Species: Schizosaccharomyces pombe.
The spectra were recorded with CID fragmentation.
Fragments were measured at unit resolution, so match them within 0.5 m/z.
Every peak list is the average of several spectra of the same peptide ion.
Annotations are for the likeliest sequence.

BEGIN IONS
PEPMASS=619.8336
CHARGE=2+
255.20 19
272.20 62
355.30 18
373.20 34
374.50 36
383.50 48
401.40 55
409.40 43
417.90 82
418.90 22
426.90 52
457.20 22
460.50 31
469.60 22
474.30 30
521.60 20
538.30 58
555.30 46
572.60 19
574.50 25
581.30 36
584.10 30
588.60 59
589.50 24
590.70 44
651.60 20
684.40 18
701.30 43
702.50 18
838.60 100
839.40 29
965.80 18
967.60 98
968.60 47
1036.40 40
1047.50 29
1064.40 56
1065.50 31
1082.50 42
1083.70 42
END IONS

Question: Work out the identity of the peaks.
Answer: 474.30 -> y_4, 588.60 -> y_5, 701.30 -> y_6, 838.60 -> y_7, 967.60 -> y_8, 1082.50 -> y_9, 272.20 -> b_2, 401.40 -> b_3, 538.30 -> b_4, 651.60 -> b_5, 426.90 -> b_7^2+, 457.20 -> y_4-NH3, 684.40 -> y_6-NH3, 255.20 -> b_2-NH3, 1047.50 -> b_9-NH3, 373.20 -> a_3, 589.50 -> y_5 isotope, 839.40 -> y_7 isotope, 968.60 -> y_8 isotope

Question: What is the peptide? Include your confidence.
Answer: RDEHINSLVR
Assignment confidence: 99%

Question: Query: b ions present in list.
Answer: b2, b3, b4, b5 and b7.

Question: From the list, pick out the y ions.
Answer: y4, y5, y6, y7, y8 and y9.